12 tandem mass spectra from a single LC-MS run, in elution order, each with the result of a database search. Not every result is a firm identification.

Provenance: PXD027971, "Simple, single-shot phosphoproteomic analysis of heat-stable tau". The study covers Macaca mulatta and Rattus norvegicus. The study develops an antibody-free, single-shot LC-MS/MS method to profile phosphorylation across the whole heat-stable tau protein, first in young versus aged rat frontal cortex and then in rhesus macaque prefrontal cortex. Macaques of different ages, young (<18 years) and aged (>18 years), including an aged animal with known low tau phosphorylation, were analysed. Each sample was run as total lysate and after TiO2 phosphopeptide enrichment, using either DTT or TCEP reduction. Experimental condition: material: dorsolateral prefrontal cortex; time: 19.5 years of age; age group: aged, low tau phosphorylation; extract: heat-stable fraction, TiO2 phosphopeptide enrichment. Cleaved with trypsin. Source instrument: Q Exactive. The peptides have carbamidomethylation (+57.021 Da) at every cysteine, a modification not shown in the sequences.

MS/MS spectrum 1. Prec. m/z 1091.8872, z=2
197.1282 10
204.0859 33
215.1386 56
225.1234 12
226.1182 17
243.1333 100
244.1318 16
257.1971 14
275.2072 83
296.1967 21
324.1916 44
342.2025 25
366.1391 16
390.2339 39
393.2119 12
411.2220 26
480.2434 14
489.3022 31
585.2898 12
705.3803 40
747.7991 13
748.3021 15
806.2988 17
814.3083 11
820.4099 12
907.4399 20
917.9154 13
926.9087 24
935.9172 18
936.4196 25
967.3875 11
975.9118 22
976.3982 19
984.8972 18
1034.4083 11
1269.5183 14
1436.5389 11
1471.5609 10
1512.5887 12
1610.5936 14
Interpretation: ELVSSS(ph)S(ph)SGS(ph)DSDSEVDKK
Match confidence: unlikely
Alternatives: ELVSSSS(ph)S(ph)GS(ph)DSDSEVDKK, unlikely; ELVSSS(ph)SS(ph)GS(ph)DSDSEVDKK, unlikely; ELVS(ph)SSS(ph)SGS(ph)DSDSEVDKK, unlikely
These differ only in where the modification sits.
Annotated peaks (best match):
a2 215.1386
b2-H2O 225.1234
b2 243.1333
y2-H2O 257.1971
y2 275.2072
b3-H2O 324.1916
b3 342.2025
y3 390.2339
b4-H2O 411.2220
y4 489.3022
b6-H3PO4 585.2898
y6 705.3803
y7 820.4099
y8 907.4399

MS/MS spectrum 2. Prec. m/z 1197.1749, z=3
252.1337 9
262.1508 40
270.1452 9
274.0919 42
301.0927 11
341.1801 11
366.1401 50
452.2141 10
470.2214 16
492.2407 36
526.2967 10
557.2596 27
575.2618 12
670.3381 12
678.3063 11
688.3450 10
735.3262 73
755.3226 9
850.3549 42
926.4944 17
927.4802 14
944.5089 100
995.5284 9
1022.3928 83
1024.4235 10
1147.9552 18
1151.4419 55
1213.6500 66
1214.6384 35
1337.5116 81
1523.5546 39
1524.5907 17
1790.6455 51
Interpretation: LSESSALKQPATPTAAES(ph)SEGEGEEGDDGGETESR via the M+1 peak
Match confidence: possible
Alternatives: LSESSALKQPATPT(ph)AAESSEGEGEEGDDGGETESR via the M+1 peak, unlikely; LSESSALKQPATPTAAESS(ph)EGEGEEGDDGGETESR via the M+1 peak, unlikely; LSESSALKQPAT(ph)PTAAESSEGEGEEGDDGGETESR via the M+1 peak, unlikely
These differ only in where the modification sits.
Annotated peaks (best match):
int. PAT-H2O 252.1337
y2 262.1508
int. PAT 270.1452
int. PTAA 341.1801
int. PTAAE 470.2214
y4 492.2407
b6-H2O 557.2596
b6 575.2618
b7-H2O 670.3381
y6 678.3063
b7 688.3450
y7 735.3262
y8 850.3549
b9-H2O 926.4944
b9-NH3 927.4802
b9 944.5089
y10 1022.3928
y11 1151.4419
b12 1213.6500
y13 1337.5116
y15 1523.5546

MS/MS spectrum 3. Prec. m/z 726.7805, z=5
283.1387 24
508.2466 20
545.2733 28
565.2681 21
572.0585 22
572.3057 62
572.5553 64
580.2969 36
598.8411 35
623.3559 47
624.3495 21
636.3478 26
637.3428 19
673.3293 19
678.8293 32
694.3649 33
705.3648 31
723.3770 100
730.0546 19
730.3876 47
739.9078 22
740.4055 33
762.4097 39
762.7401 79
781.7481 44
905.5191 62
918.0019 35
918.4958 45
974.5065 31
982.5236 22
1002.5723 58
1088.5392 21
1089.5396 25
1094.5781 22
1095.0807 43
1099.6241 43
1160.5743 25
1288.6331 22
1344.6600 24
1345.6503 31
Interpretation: KPQGPQSPPGN(deam)AQGPPQQGGNKPQGPPPPGKPQGPPK
Match confidence: likely
Annotated peaks:
int. PQG 283.1387
b11(2+) 545.2733
y12(2+) 598.8411
y6 623.3559
b6 636.3478
b14(2+) 673.3293
b7-H2O 705.3648
b7 723.3770
y22(3+) 730.0546
y22(3+) isotope 730.3876
y15(2+) 739.9078
y15(2+) isotope 740.4055
y23(3+) 762.4097
y23(3+) isotope 762.7401
y9 905.5191
y19(2+) 918.0019
y19(2+) isotope 918.4958
b10 974.5065
y10 1002.5723
b11 1089.5396
y22(2+) 1094.5781
y22(2+) isotope 1095.0807
y11 1099.6241
b12 1160.5743
b13 1288.6331
b14 1345.6503

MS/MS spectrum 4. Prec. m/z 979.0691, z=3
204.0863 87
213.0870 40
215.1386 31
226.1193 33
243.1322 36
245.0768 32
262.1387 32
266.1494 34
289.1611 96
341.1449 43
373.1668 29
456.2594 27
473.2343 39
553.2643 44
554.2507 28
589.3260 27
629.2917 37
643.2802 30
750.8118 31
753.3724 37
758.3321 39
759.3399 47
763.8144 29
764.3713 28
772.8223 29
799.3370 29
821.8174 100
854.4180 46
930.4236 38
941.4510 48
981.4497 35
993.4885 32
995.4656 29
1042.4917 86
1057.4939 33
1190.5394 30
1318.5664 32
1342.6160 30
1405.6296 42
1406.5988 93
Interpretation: SEKQSS(ph)PDQVS(ph)PVSEM(ox)TSTSLYQDK via the M+1 peak
Match confidence: possible
Alternatives: SEKQS(ph)SPDQVS(ph)PVSEM(ox)TSTSLYQDK via the M+1 peak, unlikely; S(ph)EKQSSPDQVS(ph)PVSEM(ox)TSTSLYQDK via the M+1 peak, unlikely
These differ only in where the modification sits.
Annotated peaks (best match):
y2 262.1387
int. PDQ 341.1449
y3-NH3 373.1668
b4 473.2343
y4 553.2643
b6-H3PO4 629.2917
y6 753.3724
y7 854.4180
y8 941.4510
y9 1042.4917
y11 1318.5664
y12 1405.6296

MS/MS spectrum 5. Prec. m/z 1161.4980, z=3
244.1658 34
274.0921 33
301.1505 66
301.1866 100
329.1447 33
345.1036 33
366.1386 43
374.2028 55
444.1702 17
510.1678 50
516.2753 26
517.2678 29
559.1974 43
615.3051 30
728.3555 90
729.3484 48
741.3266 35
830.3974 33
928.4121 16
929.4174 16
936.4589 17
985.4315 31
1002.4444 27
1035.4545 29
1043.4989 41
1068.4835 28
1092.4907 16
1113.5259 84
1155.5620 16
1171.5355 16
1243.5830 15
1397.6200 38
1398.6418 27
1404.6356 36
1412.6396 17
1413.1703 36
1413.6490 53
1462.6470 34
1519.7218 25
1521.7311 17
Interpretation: GGDVDDPENQNSALVDTDASGGLTKES(ph)PDTNGPK via the M+2 peak
Match confidence: possible
Alternatives: GGDVDDPEN(deam)QNSALVDTDASGGLT(ph)KESPDTNGPK via the M+1 peak, unlikely; GGDVDDPENQN(deam)SALVDTDASGGLT(ph)KESPDTNGPK via the M+1 peak, unlikely; GGDVDDPENQNSALVDTDASGGLT(ph)KESPDTNGPK via the M+2 peak, unlikely
Annotated peaks (best match):
y2 244.1658
a4 301.1505
y3 301.1866
b4 329.1447
b5 444.1702
y5 516.2753
b6 559.1974
y7 728.3555
y11-H3PO4 1155.5620
y14-H2O 1462.6470

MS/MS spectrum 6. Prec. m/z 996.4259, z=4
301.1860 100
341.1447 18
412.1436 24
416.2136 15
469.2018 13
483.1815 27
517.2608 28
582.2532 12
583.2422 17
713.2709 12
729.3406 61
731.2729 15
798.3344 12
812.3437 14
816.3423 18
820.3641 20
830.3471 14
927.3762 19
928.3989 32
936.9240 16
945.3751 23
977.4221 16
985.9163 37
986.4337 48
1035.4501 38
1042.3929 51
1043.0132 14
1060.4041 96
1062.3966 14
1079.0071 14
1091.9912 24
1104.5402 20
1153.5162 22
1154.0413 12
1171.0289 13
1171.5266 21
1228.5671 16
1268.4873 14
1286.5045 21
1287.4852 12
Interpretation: EDEKGGDVDDPENQNSALVDT(ph)DASGGLTKESPDTN(deam)GPK
Match confidence: probable
Formula: C157H249N44O75P | Theoretical neutral mass: 3981.6760 Da | Error: -0.4 ppm | Matched intensity: 72% | Cleavages seen: 14 of 37
Annotated peaks:
y3 301.1860
int. PEN 341.1447
y4 416.2136
int. PENQ 469.2018
y5 517.2608
int. PENQN 583.2422
b7-H2O 713.2709
y7 729.3406
b7 731.2729
b8-H2O 812.3437
b8 830.3471
b9-H2O 927.3762
y18(2+) 928.3989
y19-H3PO4(2+) 936.9240
b9 945.3751
y19(2+) 985.9163
y20(2+) 1035.4501
b10-H2O 1042.3929
y21-H3PO4(2+) 1043.0132
b10 1060.4041
y21(2+) 1091.9912
y23(2+) 1171.0289
y23(2+) isotope 1171.5266
b12-H2O 1268.4873
b12 1286.5045

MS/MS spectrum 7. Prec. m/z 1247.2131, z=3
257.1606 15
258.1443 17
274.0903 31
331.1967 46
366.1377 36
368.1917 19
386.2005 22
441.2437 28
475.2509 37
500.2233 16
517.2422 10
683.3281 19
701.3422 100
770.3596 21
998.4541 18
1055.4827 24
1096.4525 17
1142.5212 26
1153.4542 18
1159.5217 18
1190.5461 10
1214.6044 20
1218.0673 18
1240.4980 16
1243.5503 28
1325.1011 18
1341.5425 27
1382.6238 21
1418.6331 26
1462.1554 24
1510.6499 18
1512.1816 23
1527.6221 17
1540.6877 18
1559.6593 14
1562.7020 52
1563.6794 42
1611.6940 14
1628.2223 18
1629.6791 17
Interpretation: GLSQMTTSADTDVDTSKDKTESVTSGPMS(ph)PEGSPSK via the M+1 peak
Match confidence: probable
Formula: C147H245N40O67PS2 | Theoretical neutral mass: 3737.6173 Da | Matched intensity: 68% | Cleavages seen: 11 of 35 | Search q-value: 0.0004
Annotated peaks:
b3 258.1443
y3 331.1967
b4-H2O 368.1917
b4 386.2005
y5 475.2509
b5-NH3 500.2233
b5 517.2422
y7-H2O 683.3281
y7 701.3422
y8-H3PO4 770.3596
y10-H3PO4 998.4541
y11-H3PO4 1055.4827
y12-H3PO4 1142.5212
y11 1153.4542
b23-H2O(2+) 1190.5461
y12 1240.4980
y13-H3PO4 1243.5503
y26-H3PO4(2+) 1325.1011
y13 1341.5425
y27-H3PO4(2+) 1382.6238
y29(2+) 1510.6499
y30-H3PO4(2+) 1512.1816
y15 1527.6221
b30-NH3(2+) 1559.6593
y31-H3PO4(2+) 1562.7020
y31(2+) 1611.6940
y32-H3PO4(2+) 1628.2223

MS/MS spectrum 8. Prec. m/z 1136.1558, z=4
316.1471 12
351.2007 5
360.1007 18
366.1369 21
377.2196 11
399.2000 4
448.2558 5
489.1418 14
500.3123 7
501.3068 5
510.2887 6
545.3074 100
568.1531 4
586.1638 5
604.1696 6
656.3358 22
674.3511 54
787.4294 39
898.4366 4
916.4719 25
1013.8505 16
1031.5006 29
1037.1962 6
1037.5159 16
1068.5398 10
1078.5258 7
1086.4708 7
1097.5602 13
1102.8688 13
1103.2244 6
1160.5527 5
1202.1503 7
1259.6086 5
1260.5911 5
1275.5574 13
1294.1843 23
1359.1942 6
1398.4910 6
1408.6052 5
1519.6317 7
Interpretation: N(deam)AKKEDSDEEEEDDS(ph)EEDDEDDEDEDEDEDEIEPAVMK
Match confidence: unlikely
Alternatives: NAKKEDSDEEEEDDS(ph)EEDDEDDEDEDEDEDEIEPAVMK via the M+1 peak, unlikely; NAKKEDS(ph)DEEEEDDSEEDDEDDEDEDEDEDEIEPAVMK via the M+1 peak, unlikely
Annotated peaks (best match):
int. EDD 360.1007
y3 377.2196
int. PAVM 399.2000
y4 448.2558
int. EEDD 489.1418
y5 545.3074
y6-H2O 656.3358
y6 674.3511
y7 787.4294
y8 916.4719
y9 1031.5006
y10 1160.5527
y11 1275.5574
y13 1519.6317

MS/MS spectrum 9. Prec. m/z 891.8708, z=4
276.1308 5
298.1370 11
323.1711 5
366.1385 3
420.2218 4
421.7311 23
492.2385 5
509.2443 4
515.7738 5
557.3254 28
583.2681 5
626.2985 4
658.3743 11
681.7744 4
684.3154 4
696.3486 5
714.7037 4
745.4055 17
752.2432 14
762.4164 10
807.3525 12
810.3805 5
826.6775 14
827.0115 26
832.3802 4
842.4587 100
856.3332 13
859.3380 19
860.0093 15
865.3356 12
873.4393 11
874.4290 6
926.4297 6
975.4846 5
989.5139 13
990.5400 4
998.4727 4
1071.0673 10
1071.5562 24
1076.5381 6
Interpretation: GFADS(ph)LEQTNHEKDSESSN(deam)DDTSFPSTPEAIK
Match confidence: unlikely
Alternatives: GFADS(ph)LEQTN(deam)HEKDSESSNDDTSFPSTPEAIK, unlikely; GFADSLEQTNHEKDSES(ph)SNDDTSFPSTPEAIK via the M+1 peak, unlikely; GFADSLEQTNHEKDS(ph)ESSNDDTSFPSTPEAIK via the M+1 peak, unlikely
Annotated peaks (best match):
b3 276.1308
int. PEA 298.1370
y8(2+) 421.7311
int. NHEK 509.2443
y5 557.3254
int. PSTPEA 583.2681
y6 658.3743
y7 745.4055
y8 842.4587
y9 989.5139

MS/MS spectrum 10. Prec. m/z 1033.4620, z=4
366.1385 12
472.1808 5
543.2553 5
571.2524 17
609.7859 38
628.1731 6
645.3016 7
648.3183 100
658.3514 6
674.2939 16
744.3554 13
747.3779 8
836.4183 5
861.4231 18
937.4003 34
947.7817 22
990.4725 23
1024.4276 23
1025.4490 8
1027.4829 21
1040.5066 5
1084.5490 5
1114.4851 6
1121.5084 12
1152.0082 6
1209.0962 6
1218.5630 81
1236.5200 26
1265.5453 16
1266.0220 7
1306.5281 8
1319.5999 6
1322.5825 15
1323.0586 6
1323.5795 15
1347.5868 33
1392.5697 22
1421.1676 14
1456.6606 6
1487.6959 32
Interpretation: SVYSDRGGDSPDSS(ph)PEEQKSVIEIPTAPMENVPSTESK via the M+1 peak
Match confidence: possible
Alternatives: SVYSDRGGDSPDS(ph)SPEEQKSVIEIPTAPMENVPSTESK via the M+1 peak, unlikely; SVYSDRGGDSPDSSPEEQKS(ph)VIEIPTAPMENVPSTESK via the M+1 peak, unlikely; SVYSDRGGDSPDS(ph)SPEEQ(deam)KSVIEIPTAPMENVPSTESK, unlikely
Annotated peaks (best match):
int. PMENV 571.2524
y11(2+) 609.7859
y12(2+) 645.3016
y6 648.3183
y14(2+) 744.3554
y7 747.3779
y8 861.4231
b9 937.4003
y9 990.4725
b10 1024.4276
y10 1121.5084
b22-H3PO4(2+) 1152.0082
y11 1218.5630
b12 1236.5200
b23(2+) 1265.5453
b13-NH3 1306.5281
b14-H3PO4 1392.5697
b27(2+) 1456.6606
y14 1487.6959

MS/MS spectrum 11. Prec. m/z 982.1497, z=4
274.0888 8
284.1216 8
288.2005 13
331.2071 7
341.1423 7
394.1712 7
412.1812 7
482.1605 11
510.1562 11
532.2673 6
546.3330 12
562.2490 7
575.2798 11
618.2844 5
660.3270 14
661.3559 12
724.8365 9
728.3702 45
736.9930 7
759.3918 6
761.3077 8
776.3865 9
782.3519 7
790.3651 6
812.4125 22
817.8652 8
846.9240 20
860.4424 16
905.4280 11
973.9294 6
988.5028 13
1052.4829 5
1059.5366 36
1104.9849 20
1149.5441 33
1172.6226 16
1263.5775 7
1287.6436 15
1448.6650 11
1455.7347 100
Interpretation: GQPYATEWSDDESGNPFGGS(ph)EAN(deam)GGANPFEDDSKGVR
Match confidence: probable
Formula: C162H230N45O68P | Theoretical neutral mass: 3924.5660 Da | Error: +0.9 ppm | Matched intensity: 27% | Cleavages seen: 12 of 36
Annotated peaks:
y3 331.2071
y5 546.3330
int. PYATE 562.2490
y10(2+) 575.2798
b6 618.2844
y6 661.3559
y14(2+) 724.8365
y7 776.3865
y15(2+) 782.3519
y16(2+) 817.8652
y8 905.4280
y20-H3PO4(2+) 973.9294
y9 1052.4829
y10 1149.5441
y11 1263.5775
y14 1448.6650

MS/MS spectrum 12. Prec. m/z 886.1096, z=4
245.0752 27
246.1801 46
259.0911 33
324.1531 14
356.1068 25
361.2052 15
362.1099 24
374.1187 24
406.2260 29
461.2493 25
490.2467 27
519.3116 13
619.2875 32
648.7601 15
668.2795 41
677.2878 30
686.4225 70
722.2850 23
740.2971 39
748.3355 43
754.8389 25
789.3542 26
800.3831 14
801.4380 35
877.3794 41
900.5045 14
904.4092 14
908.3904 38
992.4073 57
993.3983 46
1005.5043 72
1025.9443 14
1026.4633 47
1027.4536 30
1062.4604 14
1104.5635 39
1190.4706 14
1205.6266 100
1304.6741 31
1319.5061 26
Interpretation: CGSGPVHIS(ph)GQHLVAVEEDAES(ph)EDEEEEDVK via the M+1 peak
Match confidence: likely
Alternatives: CGS(ph)GPVHISGQHLVAVEEDAES(ph)EDEEEEDVK via the M+1 peak, unlikely
These differ only in where the modification sits.
Annotated peaks (best match):
y2 246.1801
int. EED-H2O 356.1068
y3 361.2052
b4 362.1099
int. EED 374.1187
y4 490.2467
y5 619.2875
b7-H2O 677.2878
y6 748.3355
y7 877.3794
y8 992.4073
b20(2+) 1062.4604
y10-H3PO4 1190.4706
y11-H3PO4 1319.5061